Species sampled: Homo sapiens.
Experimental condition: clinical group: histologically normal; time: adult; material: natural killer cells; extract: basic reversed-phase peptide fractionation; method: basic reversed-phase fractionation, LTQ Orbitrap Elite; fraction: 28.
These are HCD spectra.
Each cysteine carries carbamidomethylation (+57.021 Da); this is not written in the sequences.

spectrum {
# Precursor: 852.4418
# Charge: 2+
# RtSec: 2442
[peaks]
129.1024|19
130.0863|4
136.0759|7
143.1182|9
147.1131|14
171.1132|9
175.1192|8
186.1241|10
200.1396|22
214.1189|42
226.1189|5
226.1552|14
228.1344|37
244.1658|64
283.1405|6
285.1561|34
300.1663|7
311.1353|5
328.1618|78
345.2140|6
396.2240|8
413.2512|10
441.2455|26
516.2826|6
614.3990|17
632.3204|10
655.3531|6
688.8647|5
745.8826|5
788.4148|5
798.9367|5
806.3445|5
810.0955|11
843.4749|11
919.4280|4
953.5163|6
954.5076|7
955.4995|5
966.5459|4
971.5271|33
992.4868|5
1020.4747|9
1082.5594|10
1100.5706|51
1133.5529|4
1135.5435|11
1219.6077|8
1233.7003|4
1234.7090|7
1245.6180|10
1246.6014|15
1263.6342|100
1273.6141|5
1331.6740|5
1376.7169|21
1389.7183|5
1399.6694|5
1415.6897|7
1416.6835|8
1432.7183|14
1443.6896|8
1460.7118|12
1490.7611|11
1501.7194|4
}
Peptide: [+43.0058]-GLNIYEQNDRLTPK [0.99]
Modifications: carbamylation on the N-terminus
Formula: C73H118N22O25
Calculated mass: 1702.8638 Da
Mass error: +3.0 ppm
Bonds covered: 10 of 13
From protein: Moesin (MSN, P26038)
Species: Homo sapiens
Assigned peaks: y1-H2O (129.1024) | y1-NH3 (130.0863) | Y immonium (136.0759) | y1 (147.1131) | a2 (186.1241) | int LN-CO (200.1396) | b2 (214.1189) | y2-H2O (226.1552) | int LN (228.1344) | y2 (244.1658) | a3 (300.1663) | b3-NH3 (311.1353) | b3 (328.1618) | y3 (345.2140) | a4 (413.2512) | b4 (441.2455) | y5 (614.3990) | y10++ (632.3204) | y11++ (688.8647) | y12++ (745.8826) | y7 (843.4749) | y8-H2O (953.5163) | y8-NH3 (954.5076) | y8 (971.5271) | y9-H2O (1082.5594) | y9 (1100.5706) | y10-H2O (1245.6180) | y10 (1263.6342) | y11 (1376.7169) | a12 (1432.7183) | b12-NH3 (1443.6896) | b12 (1460.7118) | y12 (1490.7611)